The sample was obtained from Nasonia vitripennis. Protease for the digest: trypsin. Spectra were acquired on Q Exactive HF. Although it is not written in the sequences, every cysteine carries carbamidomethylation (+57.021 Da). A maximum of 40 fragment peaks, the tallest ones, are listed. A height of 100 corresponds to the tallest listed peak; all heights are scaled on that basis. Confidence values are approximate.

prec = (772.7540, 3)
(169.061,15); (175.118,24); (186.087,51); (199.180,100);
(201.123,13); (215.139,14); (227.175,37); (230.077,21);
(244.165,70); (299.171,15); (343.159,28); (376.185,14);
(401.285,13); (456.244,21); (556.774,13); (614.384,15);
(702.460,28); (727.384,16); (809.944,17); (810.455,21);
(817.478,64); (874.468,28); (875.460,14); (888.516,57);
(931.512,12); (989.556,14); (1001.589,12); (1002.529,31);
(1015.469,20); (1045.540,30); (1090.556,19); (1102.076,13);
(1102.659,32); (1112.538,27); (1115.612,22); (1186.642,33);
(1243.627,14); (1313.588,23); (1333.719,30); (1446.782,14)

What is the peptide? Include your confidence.
ILNDIETALFALCLDKELPK (prob. 0.99)

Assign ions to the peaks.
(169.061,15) [?]; (175.118,24) [?]; (186.087,51) [?]; (199.180,100) [a2];
(201.123,13) [?]; (215.139,14) [?]; (227.175,37) [b2]; (230.077,21) [int. ND];
(244.165,70) [y2]; (299.171,15) [?]; (343.159,28) [int. LND]; (376.185,14) [?];
(401.285,13) [?]; (456.244,21) [b4]; (556.774,13) [?]; (614.384,15) [y5];
(702.460,28) [?]; (727.384,16) [?]; (809.944,17) [y14++]; (810.455,21) [?];
(817.478,64) [?]; (874.468,28) [y15++]; (875.460,14) [?]; (888.516,57) [?];
(931.512,12) [?]; (989.556,14) [?]; (1001.589,12) [?]; (1002.529,31) [y8];
(1015.469,20) [?]; (1045.540,30) [y18++]; (1090.556,19) [?]; (1102.076,13) [y19++];
(1102.659,32) [?]; (1112.538,27) [?]; (1115.612,22) [y9]; (1186.642,33) [y10];
(1243.627,14) [?]; (1313.588,23) [?]; (1333.719,30) [y11]; (1446.782,14) [y12]
Probable co-eluting peptide: GQLPFVELNGEEIADSTIILR, 3+, precursor 772.08. Ions: 175.118 = y1, 186.087 = b2, 299.171 = b3, 401.285 = y3, 817.478 = y7, 888.516 = y8, 1001.589 = y9